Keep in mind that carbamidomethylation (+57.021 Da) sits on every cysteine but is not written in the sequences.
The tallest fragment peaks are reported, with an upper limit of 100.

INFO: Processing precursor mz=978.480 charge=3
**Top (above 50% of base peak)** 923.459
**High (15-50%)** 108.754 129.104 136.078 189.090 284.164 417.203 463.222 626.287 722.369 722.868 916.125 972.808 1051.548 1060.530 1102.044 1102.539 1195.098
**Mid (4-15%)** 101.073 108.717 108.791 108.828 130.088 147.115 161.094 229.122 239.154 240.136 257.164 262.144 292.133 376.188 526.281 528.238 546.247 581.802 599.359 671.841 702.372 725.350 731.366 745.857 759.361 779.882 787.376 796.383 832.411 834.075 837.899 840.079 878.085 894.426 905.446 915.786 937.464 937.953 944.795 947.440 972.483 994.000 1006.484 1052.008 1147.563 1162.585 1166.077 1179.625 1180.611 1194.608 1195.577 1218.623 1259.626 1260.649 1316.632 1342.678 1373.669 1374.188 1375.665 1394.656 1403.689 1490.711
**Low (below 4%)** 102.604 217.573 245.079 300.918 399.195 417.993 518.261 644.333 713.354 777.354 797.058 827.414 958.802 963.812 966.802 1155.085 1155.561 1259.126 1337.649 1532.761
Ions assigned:
* 101.073 = imm Q
* 129.104 = y1-H2O
* 130.088 = y1-NH3
* 136.078 = imm Y
* 147.115 = y1
* 161.094 = a2
* 189.090 = b2
* 229.122 = internal-ID
* 245.079 = internal-DE
* 257.164 = internal-QK
* 262.144 = y2
* 284.164 = b3-H2O
* 292.133 = internal-YQ
* 376.188 = y3
* 399.195 = b4-H2O
* 417.203 = b4
* 463.222 = y4
* 526.281 = y9 2+
* 528.238 = b5-H2O
* 546.247 = b5
* 581.802 = y10-NH3 2+
* 626.287 = y5
* 671.841 = y11 2+
* 713.354 = b7-H2O
* 722.369 = y12 2+
* 722.868 = y12 2+ M+1
* 725.350 = y6
* 731.366 = b7
* 745.857 = b14 2+
* 779.882 = y13 2+
* 787.376 = b15-H2O 2+
* 796.383 = b15 2+
* 832.411 = b8
* 905.446 = y8-H2O
* 915.786 = y24 3+
* 916.125 = y24 3+ M+1
* 923.459 = y8
* 937.464 = y16 2+
* 944.795 = y25 3+
* 947.440 = b9
* 972.483 = parent-H2O 3+
* 972.808 = parent-NH3 3+
* 994.000 = y17 2+
* 1051.548 = y9
* 1060.530 = b10
* 1102.044 = y19 2+
* 1102.539 = y19 2+ M+1
* 1147.563 = b11
* 1162.585 = y10-NH3
* 1166.077 = y20 2+
* 1179.625 = y10
* 1194.608 = y21 2+
* 1259.126 = y22 2+
* 1259.626 = y22 2+ M+1
* 1260.649 = b12
* 1316.632 = y23 2+
* 1342.678 = y11
* 1375.665 = b13
* 1490.711 = b14
Plausible peptides:
1. TSIDEGKTDISLDDTYQKPTVYSNDK, 0.99
PTMs: none
Monoisotopic mass: 2932.3826 Da
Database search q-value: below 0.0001
From protein: L,D-TPase catalytic domain-containing protein (CKN69_05240, A0A7Z8CZA0)
Position in protein: 179-204
Protein's organism: Carnobacterium divergens
Measured neutral mass: 2932.418 Da
Order taken from the database: P19-T20

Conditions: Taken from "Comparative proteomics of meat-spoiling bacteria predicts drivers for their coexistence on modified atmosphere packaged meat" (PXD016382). Recorded for this sample: material: bacterial cells; medium: meat simulation medium; time: exponential growth phase. Proteolysis was carried out with trypsin. Instrument: Q Exactive HF-X (fragmentation by HCD).